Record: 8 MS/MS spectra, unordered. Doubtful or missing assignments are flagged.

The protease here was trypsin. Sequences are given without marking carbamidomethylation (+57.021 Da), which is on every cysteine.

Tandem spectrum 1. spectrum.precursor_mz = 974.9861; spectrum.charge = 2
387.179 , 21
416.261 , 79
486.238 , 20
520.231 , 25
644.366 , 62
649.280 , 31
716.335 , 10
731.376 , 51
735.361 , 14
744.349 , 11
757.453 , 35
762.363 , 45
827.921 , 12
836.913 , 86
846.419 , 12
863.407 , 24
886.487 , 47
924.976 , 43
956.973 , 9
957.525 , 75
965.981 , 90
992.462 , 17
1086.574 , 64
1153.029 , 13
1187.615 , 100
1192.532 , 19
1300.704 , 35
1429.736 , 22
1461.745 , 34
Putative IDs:
1) YLGGEELTEAEIK[+100.0160]GALR (90%)
Matched peaks: {"y4": 416.261, "b5": 520.231, "y5": 644.366, "b6": 649.280, "b7-H2O": 744.349, "y6": 757.453, "b7": 762.363, "y15-H2O++": 827.921, "y15++": 836.913, "b8": 863.407, "y7": 886.487, "y8": 957.525, "precursor-H2O++": 965.981, "b9": 992.462, "y9": 1086.574, "y10": 1187.615, "b11": 1192.532, "y11": 1300.704, "y12": 1429.736}

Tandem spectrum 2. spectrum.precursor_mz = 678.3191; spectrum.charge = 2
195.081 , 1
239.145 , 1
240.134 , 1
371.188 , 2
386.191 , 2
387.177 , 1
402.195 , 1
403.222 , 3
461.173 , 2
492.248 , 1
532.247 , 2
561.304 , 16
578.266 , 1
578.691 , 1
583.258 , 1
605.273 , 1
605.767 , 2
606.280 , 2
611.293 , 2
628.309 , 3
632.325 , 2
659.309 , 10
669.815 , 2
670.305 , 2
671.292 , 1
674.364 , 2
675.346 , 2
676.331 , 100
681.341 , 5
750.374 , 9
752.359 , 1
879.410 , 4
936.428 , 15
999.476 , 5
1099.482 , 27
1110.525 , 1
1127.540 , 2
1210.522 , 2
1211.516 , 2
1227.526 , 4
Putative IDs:
1) KQYGEAFEK[+100.0160]R (90%)
Matched peaks: {"b2-H2O": 239.145, "b2-NH3": 240.134, "y2-NH3": 386.191, "b3-H2O": 402.195, "y2": 403.222, "y9-H2O++": 605.273, "y9-NH3++": 605.767, "b5": 606.280, "b6-H2O": 659.309, "precursor-NH3++": 669.815, "precursor-NH3++ iso1": 670.305, "y5": 750.374, "y6": 879.410, "y7": 936.428, "y8": 1099.482, "y9-NH3": 1210.522, "y9-NH3 iso1": 1211.516, "y9": 1227.526}

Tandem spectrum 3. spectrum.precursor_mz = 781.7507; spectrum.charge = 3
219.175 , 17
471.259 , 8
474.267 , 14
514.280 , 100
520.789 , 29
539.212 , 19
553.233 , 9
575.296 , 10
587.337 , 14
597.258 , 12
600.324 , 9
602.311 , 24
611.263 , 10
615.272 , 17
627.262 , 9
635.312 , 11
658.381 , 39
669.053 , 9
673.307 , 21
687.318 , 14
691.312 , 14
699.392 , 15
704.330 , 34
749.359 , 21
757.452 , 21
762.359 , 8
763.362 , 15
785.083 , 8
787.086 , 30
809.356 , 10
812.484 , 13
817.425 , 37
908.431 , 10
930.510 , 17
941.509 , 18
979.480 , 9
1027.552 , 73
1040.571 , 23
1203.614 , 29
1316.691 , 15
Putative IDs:
1) VKVGDTVIEFDLPLLEEK[+100.0160]AK (80%)
2) VKVGDTVIEFDLPLLEEKAK[+100.0160] (5%)
Matched peaks (first sequence): {"b9++": 471.259, "y8++": 514.280, "y4": 575.296, "b6": 600.324, "b11++": 602.311, "y5-NH3": 687.318, "b7": 699.392, "y5": 704.330, "b8": 812.484, "y6": 817.425, "y7": 930.510, "b9": 941.509, "y8": 1027.552, "b11": 1203.614, "b12": 1316.691}

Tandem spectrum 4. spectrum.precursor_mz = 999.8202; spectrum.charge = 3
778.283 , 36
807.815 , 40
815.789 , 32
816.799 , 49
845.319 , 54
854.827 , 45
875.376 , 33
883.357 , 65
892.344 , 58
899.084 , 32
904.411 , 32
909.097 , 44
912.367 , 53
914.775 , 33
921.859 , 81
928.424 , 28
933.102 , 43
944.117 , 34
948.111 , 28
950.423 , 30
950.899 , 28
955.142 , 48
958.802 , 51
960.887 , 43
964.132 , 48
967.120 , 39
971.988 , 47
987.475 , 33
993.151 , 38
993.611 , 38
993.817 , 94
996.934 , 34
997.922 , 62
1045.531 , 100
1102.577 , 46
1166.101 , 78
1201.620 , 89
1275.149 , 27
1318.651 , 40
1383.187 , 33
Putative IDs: not identified

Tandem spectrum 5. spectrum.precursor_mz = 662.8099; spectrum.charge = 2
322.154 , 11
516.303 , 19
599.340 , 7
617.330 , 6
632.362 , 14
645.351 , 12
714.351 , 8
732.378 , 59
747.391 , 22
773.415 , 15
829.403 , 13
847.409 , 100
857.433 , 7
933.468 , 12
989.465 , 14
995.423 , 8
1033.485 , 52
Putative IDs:
1) GAYWDSEIK[+100.0160]R (90%)
Matched peaks: {"y3": 516.303, "y4": 645.351, "y5": 732.378, "y6-H2O": 829.403, "y6": 847.409, "y7": 1033.485}

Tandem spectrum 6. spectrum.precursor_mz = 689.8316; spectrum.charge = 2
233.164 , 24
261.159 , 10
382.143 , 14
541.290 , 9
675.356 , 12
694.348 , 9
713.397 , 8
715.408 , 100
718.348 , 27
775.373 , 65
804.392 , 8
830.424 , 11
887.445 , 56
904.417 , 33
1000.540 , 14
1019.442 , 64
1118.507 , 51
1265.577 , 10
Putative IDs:
1) IFVDEGPSMK[+100.0160]R (90%)
Matched peaks: {"a2": 233.164, "b2": 261.159, "y5": 718.348, "y6": 775.373, "y7": 904.417, "y8": 1019.442, "y9": 1118.507, "y10": 1265.577}

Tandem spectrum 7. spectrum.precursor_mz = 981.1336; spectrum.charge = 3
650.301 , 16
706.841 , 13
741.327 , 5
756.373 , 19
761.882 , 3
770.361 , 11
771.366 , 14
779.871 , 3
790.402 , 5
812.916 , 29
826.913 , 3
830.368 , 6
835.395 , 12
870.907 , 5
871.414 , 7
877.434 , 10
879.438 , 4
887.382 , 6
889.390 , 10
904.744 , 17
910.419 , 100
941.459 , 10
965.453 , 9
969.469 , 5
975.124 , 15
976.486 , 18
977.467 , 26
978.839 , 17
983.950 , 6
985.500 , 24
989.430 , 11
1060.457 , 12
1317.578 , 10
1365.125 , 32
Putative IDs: unidentified

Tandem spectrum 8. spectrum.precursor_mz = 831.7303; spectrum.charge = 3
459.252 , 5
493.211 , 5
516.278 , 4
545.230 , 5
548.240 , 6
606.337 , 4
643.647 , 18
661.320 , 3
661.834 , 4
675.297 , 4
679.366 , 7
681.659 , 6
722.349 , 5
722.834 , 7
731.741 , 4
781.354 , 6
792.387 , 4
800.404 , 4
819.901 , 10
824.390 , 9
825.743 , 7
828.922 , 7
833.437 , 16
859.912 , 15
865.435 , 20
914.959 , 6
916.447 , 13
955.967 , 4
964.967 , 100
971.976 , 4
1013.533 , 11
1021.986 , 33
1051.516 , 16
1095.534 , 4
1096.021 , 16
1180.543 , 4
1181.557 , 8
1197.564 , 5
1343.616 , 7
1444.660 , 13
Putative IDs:
1) VGFFNPIASEK[+100.0160]EEGTRLDLDR (30%)
Matched peaks: {"b5-NH3": 548.240, "y13++": 824.390, "precursor-H2O+++": 825.743, "y14++": 859.912, "y15++": 916.447, "y16-H2O++": 955.967, "y16++": 964.967, "y17++": 1021.986, "y18++": 1095.534, "y20++": 1197.564}